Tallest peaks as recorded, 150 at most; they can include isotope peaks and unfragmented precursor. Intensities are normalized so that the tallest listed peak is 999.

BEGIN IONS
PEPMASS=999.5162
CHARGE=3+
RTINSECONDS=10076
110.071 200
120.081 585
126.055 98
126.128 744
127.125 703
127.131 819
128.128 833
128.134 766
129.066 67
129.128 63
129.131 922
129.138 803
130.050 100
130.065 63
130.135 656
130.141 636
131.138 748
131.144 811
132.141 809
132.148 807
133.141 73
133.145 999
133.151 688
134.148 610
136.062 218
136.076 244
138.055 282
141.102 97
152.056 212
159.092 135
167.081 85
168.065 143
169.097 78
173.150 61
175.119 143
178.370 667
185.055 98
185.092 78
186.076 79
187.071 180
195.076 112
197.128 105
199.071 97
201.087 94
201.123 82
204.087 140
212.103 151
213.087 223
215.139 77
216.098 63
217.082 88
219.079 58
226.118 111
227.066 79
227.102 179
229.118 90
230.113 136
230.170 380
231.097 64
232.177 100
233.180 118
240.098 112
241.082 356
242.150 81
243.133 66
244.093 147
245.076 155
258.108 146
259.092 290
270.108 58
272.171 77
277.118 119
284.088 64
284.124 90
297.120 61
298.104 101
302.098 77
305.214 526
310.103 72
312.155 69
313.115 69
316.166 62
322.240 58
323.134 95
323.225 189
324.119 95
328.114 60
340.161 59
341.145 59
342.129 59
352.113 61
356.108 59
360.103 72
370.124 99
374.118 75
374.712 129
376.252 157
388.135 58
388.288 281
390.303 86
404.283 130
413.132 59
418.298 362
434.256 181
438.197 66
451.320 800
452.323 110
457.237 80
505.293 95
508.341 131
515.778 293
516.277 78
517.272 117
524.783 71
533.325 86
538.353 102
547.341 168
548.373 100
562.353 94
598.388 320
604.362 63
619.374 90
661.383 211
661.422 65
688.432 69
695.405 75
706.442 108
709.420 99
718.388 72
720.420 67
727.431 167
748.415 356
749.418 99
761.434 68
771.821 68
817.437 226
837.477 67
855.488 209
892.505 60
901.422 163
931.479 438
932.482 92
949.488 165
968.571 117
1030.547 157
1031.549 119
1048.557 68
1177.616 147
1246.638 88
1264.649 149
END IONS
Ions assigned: none
Proposed sequence: no confident match

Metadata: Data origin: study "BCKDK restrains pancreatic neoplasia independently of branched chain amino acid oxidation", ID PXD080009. Material from Mus musculus was analysed. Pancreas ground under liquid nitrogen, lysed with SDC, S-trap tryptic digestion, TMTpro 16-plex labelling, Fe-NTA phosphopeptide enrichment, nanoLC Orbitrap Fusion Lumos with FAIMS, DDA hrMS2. Digestion was done with trypsin. The measurements used Orbitrap Fusion Lumos as the mass spectrometer and HCD for fragmentation.